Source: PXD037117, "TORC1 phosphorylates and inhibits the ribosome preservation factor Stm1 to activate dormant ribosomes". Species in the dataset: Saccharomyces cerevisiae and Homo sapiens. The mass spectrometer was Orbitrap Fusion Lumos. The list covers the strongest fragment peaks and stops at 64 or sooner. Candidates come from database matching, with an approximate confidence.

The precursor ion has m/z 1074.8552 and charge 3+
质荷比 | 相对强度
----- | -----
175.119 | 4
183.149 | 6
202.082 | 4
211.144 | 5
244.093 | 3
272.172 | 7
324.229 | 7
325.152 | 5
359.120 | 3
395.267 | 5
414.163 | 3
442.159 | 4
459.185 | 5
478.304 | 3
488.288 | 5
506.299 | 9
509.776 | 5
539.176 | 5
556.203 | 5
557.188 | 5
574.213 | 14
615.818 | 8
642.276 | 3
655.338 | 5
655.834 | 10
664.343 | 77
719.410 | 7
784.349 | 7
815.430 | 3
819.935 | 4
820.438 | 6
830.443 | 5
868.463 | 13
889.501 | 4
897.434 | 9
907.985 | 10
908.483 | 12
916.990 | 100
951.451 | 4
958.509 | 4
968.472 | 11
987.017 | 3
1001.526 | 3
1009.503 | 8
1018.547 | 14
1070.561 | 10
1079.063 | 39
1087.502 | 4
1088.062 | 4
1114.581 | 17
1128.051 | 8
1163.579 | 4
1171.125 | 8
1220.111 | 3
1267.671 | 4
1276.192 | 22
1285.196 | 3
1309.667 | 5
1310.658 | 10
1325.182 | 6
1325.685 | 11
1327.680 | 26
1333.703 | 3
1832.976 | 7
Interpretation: AGSNEDPILAPSGT(ph)PPPTIPPDETFGGRVPR
Chance of being right: 98%
Lower-ranked matches: none in contention
Modifications: phosphorylation on T14 | Elemental formula: C138H217N38O49P | Theoretical neutral mass: 3221.5394 Da | Explained intensity: 88%
Explained peaks: y1 at 175.12, y2 at 272.17, y8 at 889.50, y9 at 1018.55, y9++ at 509.78, y11++ at 615.82, y12 at 1327.68, y12++ at 664.34, y15++ at 819.94, y16++ at 868.46, y17 at 1832.98, y17++ at 916.99, y21++ at 1128.05, y22++ at 1163.58, y23++ at 1220.11, y25++ at 1325.18, b5 at 459.19, b6 at 574.21, b8 at 784.35, b9 at 897.43, b10 at 968.47, y9-NH3 at 1001.53, y12-H2O at 1309.67, y12-NH3 at 1310.66, y12-H2O++ at 655.34, y12-NH3++ at 655.83, y17-H2O++ at 907.99, y17-NH3++ at 908.48, y18-H3PO4++ at 958.51, y19-H3PO4++ at 987.02, y21-H3PO4++ at 1079.06, y22-H3PO4++ at 1114.58, y23-H3PO4++ at 1171.13, y25-H3PO4++ at 1276.19, y26-H3PO4++ at 1333.70, b5-NH3 at 442.16, b6-H2O at 556.20, b6-NH3 at 557.19, b10-NH3 at 951.45, internal-PI-CO at 183.15, internal-SN at 202.08, internal-PI at 211.14, internal-NE at 244.09, internal-PIL at 324.23, internal-NED at 359.12, internal-PILA at 395.27, internal-PPPTI at 506.30, y15++ M+1 at 820.44, y25++ M+1 at 1325.69